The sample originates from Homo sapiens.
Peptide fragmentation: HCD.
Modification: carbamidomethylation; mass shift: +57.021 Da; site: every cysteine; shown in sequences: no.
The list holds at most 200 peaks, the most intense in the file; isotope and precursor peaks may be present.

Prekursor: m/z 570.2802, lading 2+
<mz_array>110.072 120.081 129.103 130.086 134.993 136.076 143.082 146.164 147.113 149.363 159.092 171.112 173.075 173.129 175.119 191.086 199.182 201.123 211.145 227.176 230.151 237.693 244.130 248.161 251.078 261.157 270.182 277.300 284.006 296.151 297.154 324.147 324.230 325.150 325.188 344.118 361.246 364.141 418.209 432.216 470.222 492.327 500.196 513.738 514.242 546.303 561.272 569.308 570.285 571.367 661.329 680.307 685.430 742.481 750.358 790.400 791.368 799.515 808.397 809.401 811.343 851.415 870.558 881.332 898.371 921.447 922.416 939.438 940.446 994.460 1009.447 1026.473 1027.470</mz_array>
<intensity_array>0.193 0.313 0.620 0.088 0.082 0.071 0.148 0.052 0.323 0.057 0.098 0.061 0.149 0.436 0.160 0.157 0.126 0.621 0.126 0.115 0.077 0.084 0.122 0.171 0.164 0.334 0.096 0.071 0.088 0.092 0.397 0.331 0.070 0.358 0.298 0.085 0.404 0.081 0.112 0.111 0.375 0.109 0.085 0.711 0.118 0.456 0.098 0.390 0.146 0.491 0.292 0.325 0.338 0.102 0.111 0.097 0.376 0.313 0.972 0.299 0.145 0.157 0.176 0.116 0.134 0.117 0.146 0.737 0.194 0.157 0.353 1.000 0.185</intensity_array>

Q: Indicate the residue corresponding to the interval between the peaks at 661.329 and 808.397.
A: Delta = 147.068; match: phenylalanine (F) (residue mass 147.068).

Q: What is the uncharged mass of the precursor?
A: 1138.546 Da, obtained as 2 × (m/z − 1.00728).

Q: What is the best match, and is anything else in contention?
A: ISMFDRENK (confident, 99%)

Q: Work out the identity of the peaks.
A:
1026.47	y8
808.40	y6
939.44	y7
513.74	y8++
201.12	b2
129.10	y1-H2O
546.30	y4
173.13	a2
791.37	y6-NH3
470.22	y7++
1009.45	y8-NH3
261.16	y2
147.11	y1
120.08	imm F
809.40	y6 13C
661.33	y5
940.45	y7 13C
1027.47	y8 13C
922.42	y7-NH3
570.29	parent++
244.13	y2-NH3
514.24	y8++ 13C
750.36	b6
561.27	parent-H2O++
130.09	y1-NH3

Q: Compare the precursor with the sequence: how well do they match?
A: Theory gives m/z 570.2793; the error is then +1.5 ppm.